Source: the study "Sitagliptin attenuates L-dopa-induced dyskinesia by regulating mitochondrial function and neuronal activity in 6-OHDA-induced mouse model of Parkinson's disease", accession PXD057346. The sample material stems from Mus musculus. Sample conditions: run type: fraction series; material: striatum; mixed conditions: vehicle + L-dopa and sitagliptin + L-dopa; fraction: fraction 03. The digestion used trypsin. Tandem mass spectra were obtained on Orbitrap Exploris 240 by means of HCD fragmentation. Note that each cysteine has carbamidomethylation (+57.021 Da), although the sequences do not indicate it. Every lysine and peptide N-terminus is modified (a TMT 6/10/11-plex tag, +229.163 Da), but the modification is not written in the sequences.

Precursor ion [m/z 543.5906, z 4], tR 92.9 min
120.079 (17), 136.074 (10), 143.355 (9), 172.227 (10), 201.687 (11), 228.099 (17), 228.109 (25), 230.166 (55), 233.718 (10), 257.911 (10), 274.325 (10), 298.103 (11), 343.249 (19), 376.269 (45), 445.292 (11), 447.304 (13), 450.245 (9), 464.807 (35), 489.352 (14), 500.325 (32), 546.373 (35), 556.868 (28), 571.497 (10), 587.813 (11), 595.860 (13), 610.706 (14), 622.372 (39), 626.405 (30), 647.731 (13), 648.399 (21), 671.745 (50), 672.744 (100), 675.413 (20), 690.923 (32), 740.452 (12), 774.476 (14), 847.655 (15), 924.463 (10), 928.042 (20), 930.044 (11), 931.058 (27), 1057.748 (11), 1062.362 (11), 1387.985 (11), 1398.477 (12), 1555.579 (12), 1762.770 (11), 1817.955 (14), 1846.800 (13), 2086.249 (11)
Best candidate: LLKDALREVEGLK
Estimated confidence: firm
Modified residues: only the fixed ones
Molecular formula: C90[13C]12H178N21[15N]3O26
Precursor error: -14.9 ppm
Intensity explained: 41%
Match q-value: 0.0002
Protein match: Rho guanine nucleotide exchange factor 2 (Arhgef2, Q60875)
Protein positions: 655-667
Organism: Mus musculus
Measured neutral mass: 2170.333 Da
Assigned peaks: [(376.269, "y1"), (489.352, "y2"), (546.373, "y3"), (675.413, "y4"), (774.476, "y5"), (622.372, "y9 2+"), (343.249, "b1"), (464.807, "b4 2+"), (500.325, "b5 2+"), (556.868, "b6 2+"), (626.405, "b7-NH3 2+"), (690.923, "b8-NH3 2+"), (740.452, "b9-NH3 2+"), (230.166, "cleaved tag")]